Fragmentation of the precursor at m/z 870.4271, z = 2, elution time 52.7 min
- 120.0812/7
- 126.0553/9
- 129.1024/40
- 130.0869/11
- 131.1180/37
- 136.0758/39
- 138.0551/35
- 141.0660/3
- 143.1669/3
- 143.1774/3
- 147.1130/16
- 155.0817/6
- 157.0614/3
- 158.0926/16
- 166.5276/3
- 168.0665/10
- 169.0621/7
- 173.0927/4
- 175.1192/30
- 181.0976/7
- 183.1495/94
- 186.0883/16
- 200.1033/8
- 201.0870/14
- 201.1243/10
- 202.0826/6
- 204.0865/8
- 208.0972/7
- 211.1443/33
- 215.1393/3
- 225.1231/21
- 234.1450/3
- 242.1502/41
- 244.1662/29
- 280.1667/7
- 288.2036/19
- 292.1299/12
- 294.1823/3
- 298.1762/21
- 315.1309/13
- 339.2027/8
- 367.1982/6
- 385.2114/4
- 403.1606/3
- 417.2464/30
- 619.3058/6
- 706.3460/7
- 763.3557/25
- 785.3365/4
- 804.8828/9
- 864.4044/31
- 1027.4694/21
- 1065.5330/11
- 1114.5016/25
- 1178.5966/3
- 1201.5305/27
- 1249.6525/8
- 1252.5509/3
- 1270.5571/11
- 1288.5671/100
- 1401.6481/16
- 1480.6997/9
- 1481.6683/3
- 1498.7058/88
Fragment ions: 175.1192: y1 +R, 288.2036: y2 +L, 417.2464: y3 +E, 619.3058: y5 +SD, 763.3557: y7 +GS, 864.4044: y8 +T, 1027.4694: y9 +Y, 1114.5016: y10 +S, 1201.5305: y11 +S, 1288.5671: y12 +S, 1401.6481: y13 +I, 1498.7058: y14 +P, 242.1502: b2 +IQ, 339.2027: b3 +P, 158.0926: y1-NH3, 1270.5571: y12-H2O, 1480.6997: y14-H2O, 1481.6683: y14-NH3, 804.8828: y15-H2O++, 225.1231: b2-NH3, 183.1495: internal-PI-CO, 201.1243: internal-IS, 211.1443: internal-PI, 280.1667: internal-PIS-H2O, 298.1762: internal-PIS, 385.2114: internal-PISS, 136.0758: immonium Y
Proposed peptides: {"IQPISSSYTGSSDELR": "99%"}
Calculated mass: 1738.8374 Da
Intensity explained: 67%
Precursor neutral mass: 1738.840 Da

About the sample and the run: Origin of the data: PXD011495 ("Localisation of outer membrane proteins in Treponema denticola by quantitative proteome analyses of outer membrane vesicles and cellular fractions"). The origin of the sample is Treponema denticola ATCC 35405. Sample conditions: strain: ATCC 35405. Digest: trypsin. Instrument: Q Exactive, HCD.